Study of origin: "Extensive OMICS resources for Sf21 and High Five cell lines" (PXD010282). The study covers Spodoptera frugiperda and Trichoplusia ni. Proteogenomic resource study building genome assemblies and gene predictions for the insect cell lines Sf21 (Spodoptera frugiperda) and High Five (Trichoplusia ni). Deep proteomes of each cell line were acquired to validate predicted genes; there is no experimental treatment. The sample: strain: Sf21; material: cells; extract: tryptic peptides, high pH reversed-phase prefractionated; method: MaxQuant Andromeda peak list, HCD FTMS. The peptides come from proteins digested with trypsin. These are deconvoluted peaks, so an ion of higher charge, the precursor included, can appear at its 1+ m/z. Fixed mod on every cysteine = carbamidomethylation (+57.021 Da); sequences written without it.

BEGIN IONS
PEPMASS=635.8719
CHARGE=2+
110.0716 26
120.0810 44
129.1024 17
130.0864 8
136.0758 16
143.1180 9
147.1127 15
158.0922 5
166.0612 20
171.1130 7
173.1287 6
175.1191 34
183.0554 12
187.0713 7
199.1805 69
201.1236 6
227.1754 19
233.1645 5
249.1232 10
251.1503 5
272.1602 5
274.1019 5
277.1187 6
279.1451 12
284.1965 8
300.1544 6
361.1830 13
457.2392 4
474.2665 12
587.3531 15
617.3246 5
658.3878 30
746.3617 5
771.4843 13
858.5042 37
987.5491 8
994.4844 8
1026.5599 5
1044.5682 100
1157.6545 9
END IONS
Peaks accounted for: y10 = 1044.5682, a2 = 199.1805, y8 = 858.5042, y1 = 175.1191, y6 = 658.3878, b2 = 227.1754, y5 = 587.3531, y3 = 361.1830, y4 = 474.2665, y11 = 1157.6545, internal LG-CO = 143.1180, y9 = 987.5491, b3 = 284.1965, internal LG = 171.1130, internal GE = 187.0713, internal SL = 201.1236, internal LGE = 300.1544, internal SL-CO = 173.1287, internal SLA = 272.1602, y10-H2O = 1026.5599, internal GES = 274.1019, y1-NH3 = 158.0922, y4-NH3 = 457.2392
Leading candidate: LLGESLAIIGER (confidence 99%)
Modified residues: none; Elemental formula: C56H99N15O18; Monoisotopic mass: 1269.7293 Da; Error: -0.0 ppm; Bonds covered: 9 of 11; Precursor neutral mass: 1269.729 Da; Order not shown by the fragments: S5-L6, G10-E11